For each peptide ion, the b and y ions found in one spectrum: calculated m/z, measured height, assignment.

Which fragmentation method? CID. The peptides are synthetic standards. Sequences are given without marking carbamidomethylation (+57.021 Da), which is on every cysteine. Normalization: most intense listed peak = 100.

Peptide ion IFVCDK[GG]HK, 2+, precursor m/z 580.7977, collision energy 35
261.160 43 b2
284.172 7 y2
360.228 4 b3
401.187 16 y5^2
439.215 1 b6^2
450.721 100 y6^2
507.745 6 b7^2
520.259 5 b4
524.256 84 y7^2
526.310 23 y3
635.286 7 b5
641.337 14 y4
801.367 53 y5
900.436 42 y6
1014.483 7 b7
1047.504 4 y7

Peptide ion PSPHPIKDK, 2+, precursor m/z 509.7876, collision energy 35
147.113 3 y1
262.140 35 y2
315.174 4 b6^2
379.221 6 b7^2
390.235 11 y3
419.204 23 b4
436.735 100 b8^2
461.261 2 y8^2
503.319 4 y4
600.372 6 y5
629.341 43 b6
757.436 18 b7
872.462 24 b8

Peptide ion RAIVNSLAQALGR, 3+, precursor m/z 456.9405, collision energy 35
173.116 2 y3^2
175.119 3 y1
232.140 40 y2
272.664 13 y5^2
277.674 1 b5^2
308.182 24 y6^2
321.190 13 b6^2
341.230 2 b3
345.224 53 y3
364.724 6 y7^2
377.732 60 b7^2
408.240 3 y8^2
413.251 100 b8^2
416.262 48 y4
440.298 7 b4
477.280 25 b9^2
512.799 60 b10^2
544.320 67 y5
554.341 8 b5
569.341 65 b11^2
571.338 2 y11^2
597.851 6 b12^2
615.357 82 y6
641.373 28 b6
728.441 2 y7
754.457 24 b7
825.494 7 b8
1024.590 1 b10

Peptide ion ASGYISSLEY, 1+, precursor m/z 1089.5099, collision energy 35
379.161 3 b4
424.208 2 y3
492.245 15 b5
511.240 1 y4
579.277 15 b6
598.272 17 y5
666.309 20 b7
711.356 12 y6
779.393 63 b8
874.419 3 y7
908.436 100 b9
931.441 5 y8